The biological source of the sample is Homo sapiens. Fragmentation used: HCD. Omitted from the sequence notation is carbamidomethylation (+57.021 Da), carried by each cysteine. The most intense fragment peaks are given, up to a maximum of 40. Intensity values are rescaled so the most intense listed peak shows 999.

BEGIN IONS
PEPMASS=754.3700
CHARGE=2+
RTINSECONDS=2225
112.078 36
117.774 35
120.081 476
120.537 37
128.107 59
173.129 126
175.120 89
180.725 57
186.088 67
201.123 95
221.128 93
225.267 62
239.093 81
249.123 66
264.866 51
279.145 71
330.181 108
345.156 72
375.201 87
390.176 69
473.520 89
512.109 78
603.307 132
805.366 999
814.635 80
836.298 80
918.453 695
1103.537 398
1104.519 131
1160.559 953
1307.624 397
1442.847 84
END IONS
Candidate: VTFGGQISDEVAER
Certainty: 0.90
Mods: none; Monoisotopic mass: 1506.7314 Da; Matched intensity: 81%; Bonds covered: 8 of 13; Source protein: Voltage-gated potassium channel subunit beta-1 (KCNAB1, Q14722); Position in protein: 110-123; Species: Homo sapiens; Neutral mass: 1506.725 Da
Marked peaks:
- 175.12: y1 +R
- 375.20: y3 +AE
- 603.31: y5 +EV
- 805.37: y7 +SD
- 918.45: y8 +I
- 1103.54: y10 +GQ
- 1160.56: y11 +G
- 1307.62: y12 +F
- 201.12: b2 +VT
- 330.18: b3-H2O
- 173.13: a2
- 186.09: internal-GQ
- 221.13: internal-TF-CO
- 249.12: internal-TF
- 390.18: internal-FGGQ
- 120.08: imm F